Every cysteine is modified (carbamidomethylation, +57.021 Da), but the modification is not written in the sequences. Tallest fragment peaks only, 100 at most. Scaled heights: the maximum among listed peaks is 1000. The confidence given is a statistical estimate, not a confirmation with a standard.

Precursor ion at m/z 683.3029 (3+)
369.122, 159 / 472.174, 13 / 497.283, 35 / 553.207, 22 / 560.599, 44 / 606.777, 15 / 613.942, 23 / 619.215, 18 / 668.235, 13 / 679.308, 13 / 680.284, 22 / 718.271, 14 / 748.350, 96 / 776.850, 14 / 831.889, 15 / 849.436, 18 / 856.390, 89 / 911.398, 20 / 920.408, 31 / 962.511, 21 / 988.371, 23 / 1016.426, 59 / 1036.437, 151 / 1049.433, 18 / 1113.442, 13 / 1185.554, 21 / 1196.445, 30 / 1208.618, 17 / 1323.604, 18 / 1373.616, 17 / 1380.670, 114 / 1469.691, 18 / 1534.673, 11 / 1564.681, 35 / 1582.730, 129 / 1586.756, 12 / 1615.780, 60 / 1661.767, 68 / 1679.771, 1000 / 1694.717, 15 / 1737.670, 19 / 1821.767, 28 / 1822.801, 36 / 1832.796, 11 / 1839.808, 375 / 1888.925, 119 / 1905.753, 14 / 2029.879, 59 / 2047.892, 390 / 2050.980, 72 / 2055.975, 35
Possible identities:
1. [Gln->pyro-Glu]-QPCPSDGDM[Oxidation]VIDEDKSKK	very likely, 90%
Mods: cyclisation to pyroglutamate on the N-terminus and oxidation on M9 | Calculated monoisotopic mass: 2046.8874 Da | Error: -0.3 ppm | Cleavages seen: 8 of 17 | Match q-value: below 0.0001 | Source protein: PC4 and SFRS1-interacting protein (Psip1, Q99JF8) | Position in protein: 201-218 | Species: Mus musculus | Precursor neutral mass: 2046.887 Da
Interpreted peaks: 369.122: b3 | 553.207: b5 | 560.599: y15(3+) | 613.942: y16(3+) | 668.235: b6 | 748.350: y13(2+) | 849.436: y7 | 911.398: y16-18(2+) | 920.408: y16(2+) | 962.511: y8 | 1208.618: y10 | 1380.670: y12 | 1582.730: y14 | 1615.780: y15-64 | 1661.767: y15-18 | 1679.771: y15 | 1839.808: y16 | 2047.892: parent

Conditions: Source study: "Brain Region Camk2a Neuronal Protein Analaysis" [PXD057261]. The material is from Mus musculus. The sample: extract: BONCAT-labelled protein enrichment (DBCO beads). Digestion was done with trypsin. Data were collected on timsTOF Pro.